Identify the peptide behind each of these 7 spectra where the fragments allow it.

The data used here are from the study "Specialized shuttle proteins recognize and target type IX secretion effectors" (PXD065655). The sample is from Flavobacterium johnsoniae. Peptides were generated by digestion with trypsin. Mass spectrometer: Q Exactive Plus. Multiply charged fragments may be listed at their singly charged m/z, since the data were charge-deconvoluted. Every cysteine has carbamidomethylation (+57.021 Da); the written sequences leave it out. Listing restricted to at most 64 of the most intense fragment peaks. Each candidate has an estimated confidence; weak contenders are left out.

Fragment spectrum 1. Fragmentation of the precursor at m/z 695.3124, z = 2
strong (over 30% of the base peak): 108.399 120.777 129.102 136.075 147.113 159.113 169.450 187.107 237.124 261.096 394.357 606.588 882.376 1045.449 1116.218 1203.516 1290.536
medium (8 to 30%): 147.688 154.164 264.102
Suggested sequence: VSGTYNN(deam)DEYVK [tentative, 45%]; alternatively VSGTYN(deam)NDEYVK [tentative, 40%]; alternatively anything else [doubtful, 15%]
Too few site-determining ions to place the modification firmly.
Fragment annotation (first sequence): a2+ 159.113, y10+ 1203.516, y11+ 1290.536, y8+ 1045.449, immonium Y 136.075, y7+ 882.376, b2+ 187.107, y1+ 147.113, y1-H2O+ 129.102

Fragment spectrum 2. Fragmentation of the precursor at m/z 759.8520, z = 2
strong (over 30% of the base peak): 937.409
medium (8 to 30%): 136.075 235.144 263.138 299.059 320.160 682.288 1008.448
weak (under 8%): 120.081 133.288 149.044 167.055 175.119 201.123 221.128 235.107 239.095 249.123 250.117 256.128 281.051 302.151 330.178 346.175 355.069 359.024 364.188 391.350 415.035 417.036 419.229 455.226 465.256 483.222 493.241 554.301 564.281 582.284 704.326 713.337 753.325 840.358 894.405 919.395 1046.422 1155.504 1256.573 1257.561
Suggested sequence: not identified

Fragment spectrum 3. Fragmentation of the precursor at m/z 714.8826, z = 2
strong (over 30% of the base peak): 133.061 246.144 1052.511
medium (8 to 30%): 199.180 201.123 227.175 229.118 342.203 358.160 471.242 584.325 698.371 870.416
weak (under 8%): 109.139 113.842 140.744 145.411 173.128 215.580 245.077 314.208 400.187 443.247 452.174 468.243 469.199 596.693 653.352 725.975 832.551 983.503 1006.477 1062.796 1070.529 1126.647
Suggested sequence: LIDELNN(deam)GISIIN [fairly confident, 95%]
Fragment annotation: y1+ 133.061, y2+ 246.144, b10-H2O+ 1052.511, a2+ 199.180, b2+ 227.175, IDE internal 358.160, IS internal 201.123, b4+ 471.242, b3+ 342.203, y2-NH3+ 229.118, b8+ 870.416, b5+ 584.325, b6+ 698.371, DE internal 245.077, b9+ 983.503, IS-CO internal 173.128, a4+ 443.247, b10+ 1070.529, a3+ 314.208

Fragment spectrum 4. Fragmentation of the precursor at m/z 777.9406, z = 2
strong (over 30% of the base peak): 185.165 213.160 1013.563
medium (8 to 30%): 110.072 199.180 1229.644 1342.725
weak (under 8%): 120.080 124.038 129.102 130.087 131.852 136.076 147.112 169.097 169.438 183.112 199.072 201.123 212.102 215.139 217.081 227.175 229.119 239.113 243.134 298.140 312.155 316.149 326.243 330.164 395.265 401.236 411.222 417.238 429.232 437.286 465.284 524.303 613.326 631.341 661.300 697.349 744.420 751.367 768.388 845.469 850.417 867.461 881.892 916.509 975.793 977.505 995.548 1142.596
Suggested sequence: VILSEPATIT(fo)NAAVK [leaning, 80%]; alternatively anything else [doubtful, 20%]
Fragment annotation: y10+ 1013.563, b2+ 213.160, a2+ 185.165, y12+ 1229.644, IL-CO internal 199.180, y13+ 1342.725, b3+ 326.243, IL internal 227.175, LSE-H2O internal 312.155, y11+ 1142.596, LSE internal 330.164, EPA internal 298.140, y9+ 916.509, y1+ 147.112, LS internal 201.123, b4-H2O+ 395.265, y6-H2O+ 613.326, y8+ 845.469, y7+ 744.420, y1-NH3+ 130.087, PA internal 169.097, y10-H2O+ 995.548, LS-H2O internal 183.112, y6+ 631.341, IT(fo) internal 243.134, SE internal 217.081, b5-H2O+ 524.303, TI internal 215.139, SE-H2O internal 199.072, y1-H2O+ 129.102

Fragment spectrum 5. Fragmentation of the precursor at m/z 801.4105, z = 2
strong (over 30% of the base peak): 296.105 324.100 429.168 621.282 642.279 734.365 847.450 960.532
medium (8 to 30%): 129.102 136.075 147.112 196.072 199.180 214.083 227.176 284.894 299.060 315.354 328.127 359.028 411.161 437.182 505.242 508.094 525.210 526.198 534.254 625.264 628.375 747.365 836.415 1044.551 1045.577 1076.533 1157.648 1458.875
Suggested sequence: (fo)-NANTNVIILSSNGEK [fairly confident, 90%]
Fragment annotation: y9+ 960.532, y8+ 847.450, b6+ 642.279, y7+ 734.365, y6+ 621.282, b4+ 429.168, b4-H2O+ 411.161, y5+ 534.254, b6-NH3+ 625.264, b5-H2O+ 525.210, y1+ 147.112, II-CO internal 199.180, b3+ 328.127, b5-NH3+ 526.198, b2+ 214.083, y1-H2O+ 129.102, II internal 227.176, b2-H2O+ 196.072

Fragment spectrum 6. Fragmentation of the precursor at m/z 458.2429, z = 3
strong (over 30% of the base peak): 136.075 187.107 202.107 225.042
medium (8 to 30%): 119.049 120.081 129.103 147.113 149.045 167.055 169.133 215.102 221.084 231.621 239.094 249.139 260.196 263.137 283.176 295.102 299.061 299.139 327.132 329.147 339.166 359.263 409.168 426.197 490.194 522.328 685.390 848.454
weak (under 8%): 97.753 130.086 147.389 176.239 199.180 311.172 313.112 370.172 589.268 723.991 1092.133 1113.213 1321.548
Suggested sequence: N(deam)VNPVYYYVIK [fairly confident, 95%]
Fragment annotation: immonium Y 136.075, a2+ 187.107, b3+ 329.147, YYY internal 490.194, YY internal 327.132, y2+ 260.196, y4+ 522.328, y1+ 147.113, y6+ 848.454, b4+ 426.197, YY-CO internal 299.139, y3+ 359.263, b2+ 215.102, y5+ 685.390, y1-H2O+ 129.103, VY internal 263.137, b4-NH3+ 409.168, VYYY internal 589.268, VNP internal 311.172, y1-NH3+ 130.086

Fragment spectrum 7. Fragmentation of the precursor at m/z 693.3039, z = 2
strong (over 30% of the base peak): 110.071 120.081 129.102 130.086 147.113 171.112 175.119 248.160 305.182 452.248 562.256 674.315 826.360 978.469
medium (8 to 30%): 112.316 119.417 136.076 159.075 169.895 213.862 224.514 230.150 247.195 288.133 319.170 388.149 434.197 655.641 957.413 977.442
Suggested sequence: VAEEMTYQN(deam)GSR [confident, 98%]
Fragment annotation: b2+ 171.112, y7+ 826.360, y5+ 562.256, y1+ 175.119, y8+ 957.413, y4+ 434.197, y3+ 319.170, immonium Y 136.076